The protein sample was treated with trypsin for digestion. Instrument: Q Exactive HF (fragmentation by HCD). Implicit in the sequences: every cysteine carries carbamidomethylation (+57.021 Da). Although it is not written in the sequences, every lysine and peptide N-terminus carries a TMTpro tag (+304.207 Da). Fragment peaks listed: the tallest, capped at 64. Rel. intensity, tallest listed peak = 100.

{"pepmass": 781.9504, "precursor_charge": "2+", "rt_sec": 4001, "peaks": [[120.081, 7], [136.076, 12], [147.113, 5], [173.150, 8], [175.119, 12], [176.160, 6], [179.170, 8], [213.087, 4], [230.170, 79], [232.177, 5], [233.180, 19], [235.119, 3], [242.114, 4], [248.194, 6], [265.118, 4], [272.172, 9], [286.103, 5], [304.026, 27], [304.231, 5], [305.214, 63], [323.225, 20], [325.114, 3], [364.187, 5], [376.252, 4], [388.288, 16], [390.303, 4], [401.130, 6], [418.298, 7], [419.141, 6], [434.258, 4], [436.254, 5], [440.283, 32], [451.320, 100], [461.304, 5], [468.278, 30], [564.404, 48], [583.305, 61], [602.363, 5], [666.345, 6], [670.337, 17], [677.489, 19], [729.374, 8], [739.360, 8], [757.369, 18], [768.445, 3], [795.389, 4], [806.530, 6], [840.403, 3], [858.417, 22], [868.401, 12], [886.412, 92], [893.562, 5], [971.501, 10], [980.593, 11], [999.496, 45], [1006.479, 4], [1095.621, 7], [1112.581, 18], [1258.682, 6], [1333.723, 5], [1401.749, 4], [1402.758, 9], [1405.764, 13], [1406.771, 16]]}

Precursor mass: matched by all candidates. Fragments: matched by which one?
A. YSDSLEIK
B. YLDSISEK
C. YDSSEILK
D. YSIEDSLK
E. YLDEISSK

Choose C, YDSSEILK.

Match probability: 0.99
Peak assignments:
| m/z | ion |
|---|---|
| 451.320 | y1 |
| 564.404 | y2 |
| 677.489 | y3 |
| 806.530 | y4 |
| 893.562 | y5 |
| 980.593 | y6 |
| 1095.621 | y7 |
| 468.278 | b1 |
| 583.305 | b2 |
| 670.337 | b3 |
| 757.369 | b4 |
| 886.412 | b5 |
| 999.496 | b6 |
| 1112.581 | b7 |
| 739.360 | b4-18 |
| 868.401 | b5-18 |
| 440.283 | a1 |
| 729.374 | a4 |
| 858.417 | a5 |
| 971.501 | a6 |
| 419.141 | int DSSE |
| 136.076 | imm Y |
| 305.214 | cleaved tag |